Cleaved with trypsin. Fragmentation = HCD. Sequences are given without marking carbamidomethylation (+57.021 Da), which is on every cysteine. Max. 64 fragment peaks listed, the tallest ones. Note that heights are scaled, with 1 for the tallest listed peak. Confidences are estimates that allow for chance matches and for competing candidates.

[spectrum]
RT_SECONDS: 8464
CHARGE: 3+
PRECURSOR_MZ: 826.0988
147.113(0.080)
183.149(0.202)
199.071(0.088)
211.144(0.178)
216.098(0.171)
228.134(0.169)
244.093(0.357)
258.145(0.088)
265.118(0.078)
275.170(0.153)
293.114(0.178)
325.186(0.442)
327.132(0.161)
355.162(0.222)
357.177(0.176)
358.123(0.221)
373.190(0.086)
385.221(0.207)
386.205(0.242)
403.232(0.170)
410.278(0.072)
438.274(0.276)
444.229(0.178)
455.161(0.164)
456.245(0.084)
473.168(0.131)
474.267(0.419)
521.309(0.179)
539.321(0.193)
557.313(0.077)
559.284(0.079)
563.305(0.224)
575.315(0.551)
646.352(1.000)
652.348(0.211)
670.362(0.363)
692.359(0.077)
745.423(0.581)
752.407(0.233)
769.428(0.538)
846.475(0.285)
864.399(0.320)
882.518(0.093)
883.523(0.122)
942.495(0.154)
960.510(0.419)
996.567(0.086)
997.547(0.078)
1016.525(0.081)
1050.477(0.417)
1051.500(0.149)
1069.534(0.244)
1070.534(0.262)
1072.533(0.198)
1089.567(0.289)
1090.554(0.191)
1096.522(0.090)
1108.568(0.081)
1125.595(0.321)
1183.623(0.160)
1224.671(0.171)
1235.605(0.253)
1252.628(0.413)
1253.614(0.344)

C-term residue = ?
Lysine [K].

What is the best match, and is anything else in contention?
{"PLNLTMVLNEVYENTVATAQQK": "very strong"}

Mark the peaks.
y6 = 646.352; y7 = 745.423; y5 = 575.315; b7 = 769.428; b3 = 325.186; y9 = 960.510; y4 = 474.267; y11 = 1252.628; b6 = 670.362; int(NE) = 244.093; b10 = 1125.595; y10 = 1089.567; y8 = 846.475; b4 = 438.274; y11-NH3 = 1235.605; y3-NH3 = 386.205; b7-NH3 = 752.407; b6-H2O = 652.348; y3-H2O = 385.221; a2 = 183.149; y10-NH3 = 1072.533; b5 = 539.321; b5-H2O = 521.309; int(YE) = 293.114; b2 = 211.144; int(LNE) = 357.177; int(NT) = 216.098; b11 = 1224.671; y3 = 403.232; int(LN) = 228.134; y9-H2O = 942.495; y2 = 275.170; b8 = 882.518; y2-NH3 = 258.145; b9 = 996.567; int(VLNE) = 456.245; b10-NH3 = 1108.568; y1 = 147.113; int(YE-CO) = 265.118; y5-H2O = 557.313; a4 = 410.278

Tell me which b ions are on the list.
b2, b3, b4, b5, b6, b7, b8, b9, b10 and b11.

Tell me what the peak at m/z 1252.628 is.
mz=1252.628; ion=y11; description=the last 11 residues (YENTVATAQQK), charge 1+

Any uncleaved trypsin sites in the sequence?
None.